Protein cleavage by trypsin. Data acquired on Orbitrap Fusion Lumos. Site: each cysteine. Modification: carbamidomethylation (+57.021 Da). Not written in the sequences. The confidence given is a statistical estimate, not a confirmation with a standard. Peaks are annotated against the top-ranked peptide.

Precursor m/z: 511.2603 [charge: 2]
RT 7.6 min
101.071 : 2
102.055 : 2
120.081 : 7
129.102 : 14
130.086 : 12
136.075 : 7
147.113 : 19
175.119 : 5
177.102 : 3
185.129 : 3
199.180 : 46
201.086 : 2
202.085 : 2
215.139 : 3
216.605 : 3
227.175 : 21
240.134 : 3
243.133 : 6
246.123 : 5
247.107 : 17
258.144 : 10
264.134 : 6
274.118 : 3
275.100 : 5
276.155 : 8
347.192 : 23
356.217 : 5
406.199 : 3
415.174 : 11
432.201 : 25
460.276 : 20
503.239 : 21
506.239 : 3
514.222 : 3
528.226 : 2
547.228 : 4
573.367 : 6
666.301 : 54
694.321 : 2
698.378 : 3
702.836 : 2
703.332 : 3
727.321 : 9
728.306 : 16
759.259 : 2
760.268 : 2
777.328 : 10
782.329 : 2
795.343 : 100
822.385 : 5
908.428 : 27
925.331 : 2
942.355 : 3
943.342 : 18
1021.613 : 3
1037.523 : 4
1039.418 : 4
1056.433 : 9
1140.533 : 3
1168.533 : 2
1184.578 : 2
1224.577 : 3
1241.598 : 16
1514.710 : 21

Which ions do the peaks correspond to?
{"102.055": "Imm-E", "136.075": "Imm-Y", "175.119": "y1", "199.180": "a2", "215.139": "internal LE-CO", "227.175": "b2", "243.133": "internal LE", "356.217": "b3", "406.199": "internal LEY", "415.174": "y3-NH3", "432.201": "y3", "503.239": "y4", "666.301": "y5", "777.328": "y6-H2O", "795.343": "y6", "908.428": "y7"}

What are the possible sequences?
ILEYAPCR
Conf.: 0.99

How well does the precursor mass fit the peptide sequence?
Against the calculated m/z of 511.2604, the error is -0.2 ppm.

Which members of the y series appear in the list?
y1, y3, y4, y5, y6 and y7.

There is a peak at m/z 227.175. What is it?
m/z 227.175 is assigned as b2, that is, the first 2 residues (IL), charge 1+.